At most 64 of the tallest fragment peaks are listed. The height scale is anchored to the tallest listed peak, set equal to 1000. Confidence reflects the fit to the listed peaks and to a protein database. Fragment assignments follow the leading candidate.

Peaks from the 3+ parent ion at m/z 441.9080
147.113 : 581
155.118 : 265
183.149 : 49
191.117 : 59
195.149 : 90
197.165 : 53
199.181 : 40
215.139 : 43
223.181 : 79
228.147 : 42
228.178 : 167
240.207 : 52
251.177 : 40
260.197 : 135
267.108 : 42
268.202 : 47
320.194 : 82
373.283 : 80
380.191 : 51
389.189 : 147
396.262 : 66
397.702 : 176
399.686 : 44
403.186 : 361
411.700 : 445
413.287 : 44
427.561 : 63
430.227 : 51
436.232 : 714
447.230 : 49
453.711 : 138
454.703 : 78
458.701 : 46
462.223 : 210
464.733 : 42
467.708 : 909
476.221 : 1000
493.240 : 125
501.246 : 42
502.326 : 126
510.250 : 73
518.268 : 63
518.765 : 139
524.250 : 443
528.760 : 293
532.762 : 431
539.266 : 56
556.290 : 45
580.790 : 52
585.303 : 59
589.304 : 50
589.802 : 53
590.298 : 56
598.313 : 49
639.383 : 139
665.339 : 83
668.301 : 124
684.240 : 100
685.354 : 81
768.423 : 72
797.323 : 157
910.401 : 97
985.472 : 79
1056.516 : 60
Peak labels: y1 +K (147.113), y2 +L (260.197), y3 +L (373.283), y4 +E (502.326), y5 +H (639.383), y5++ (320.194), y6 +E (768.423), y7++ +C[Carbamidomethyl] (464.733), y8 +G (985.472), y8++ (493.240), y9 +A (1056.516), y9++ (528.760), y10++ +I (585.303), b1 +[Delta:H(2)C(2)]-K (155.118), b2 +I (268.202), b4 +AG (396.262), b5 +C[Carbamidomethyl] (556.290), b7++ +EH (411.700), b8++ +E (476.221), b9++ +L (532.762), b10++ +L (589.304), b2-NH3 (251.177), b5-NH3 (539.266), b6-NH3 (668.301), b7-NH3++ (403.186), b8-NH3++ (467.708), b9-NH3++ (524.250), b10-NH3++ (580.790), a2 (240.207), parent-NH3+++ (436.232), internal EH (267.108), internal HEL (380.191), b10++ iso1 (589.802)
Shortlist: {"[Delta:H(2)C(2)]-KIAGC[Carbamidomethyl]EHELLK": "90%"}
PTMs: an acetaldehyde adduct on the N-terminus and carbamidomethylation on C5
Calculated mass: 1322.7017 Da
Precursor mass error: +0.4 ppm

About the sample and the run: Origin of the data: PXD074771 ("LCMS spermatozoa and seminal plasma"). Species of origin: Equus caballus. Experimental condition: material: seminal plasma. Digested with trypsin. Tandem mass spectra were obtained on Q Exactive HF by means of HCD fragmentation.